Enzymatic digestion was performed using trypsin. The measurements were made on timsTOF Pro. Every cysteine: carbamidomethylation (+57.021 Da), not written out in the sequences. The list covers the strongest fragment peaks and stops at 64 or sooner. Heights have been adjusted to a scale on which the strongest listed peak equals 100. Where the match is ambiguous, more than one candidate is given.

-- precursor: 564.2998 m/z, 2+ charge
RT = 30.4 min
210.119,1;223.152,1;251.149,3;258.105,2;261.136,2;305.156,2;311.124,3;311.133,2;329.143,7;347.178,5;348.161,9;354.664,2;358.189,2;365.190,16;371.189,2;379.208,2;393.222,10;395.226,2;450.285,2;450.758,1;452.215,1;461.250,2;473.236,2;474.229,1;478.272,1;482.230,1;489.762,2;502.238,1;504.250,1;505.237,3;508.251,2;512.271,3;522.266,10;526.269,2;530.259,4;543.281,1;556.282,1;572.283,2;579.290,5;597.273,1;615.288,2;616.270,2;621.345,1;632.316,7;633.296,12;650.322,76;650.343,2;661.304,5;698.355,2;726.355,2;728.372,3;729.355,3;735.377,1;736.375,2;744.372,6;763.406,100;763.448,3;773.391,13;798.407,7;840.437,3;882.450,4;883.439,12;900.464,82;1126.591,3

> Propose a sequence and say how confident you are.
NIHIQEAFR
Match confidence: very high, 99%
Runners-up: none

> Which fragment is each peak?
b2-H2O at 210.119; int(IH-CO) at 223.152; int(IH) at 251.149; int(QE) at 258.105; y2-NH3 at 305.156; int(QEA-H2O) at 311.133; int(QEA) at 329.143; b3-H2O at 347.178; b3-NH3 at 348.161; b3 at 365.190; int(IQE) at 371.189; int(HIQ) at 379.208; y3 at 393.222; b4-NH3 at 461.250; b4 at 478.272; y4-H2O at 504.250; y4-NH3 at 505.237; int(HIQE) at 508.251; y4 at 522.266; y5-H2O at 632.316; y5-NH3 at 633.296; y5 at 650.322; b6 at 735.377; y6 at 763.406; y7-H2O at 882.450; y7-NH3 at 883.439; y7 at 900.464

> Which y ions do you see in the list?
y3, y4, y5, y6 and y7.

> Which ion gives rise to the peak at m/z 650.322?
m/z: 650.322 | Ion: y5 | Description: the last 5 residues (QEAFR), charge 1+

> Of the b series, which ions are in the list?
b3, b4 and b6.

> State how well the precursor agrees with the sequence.
Theoretical m/z = 564.3014, thus error = -2.9 ppm.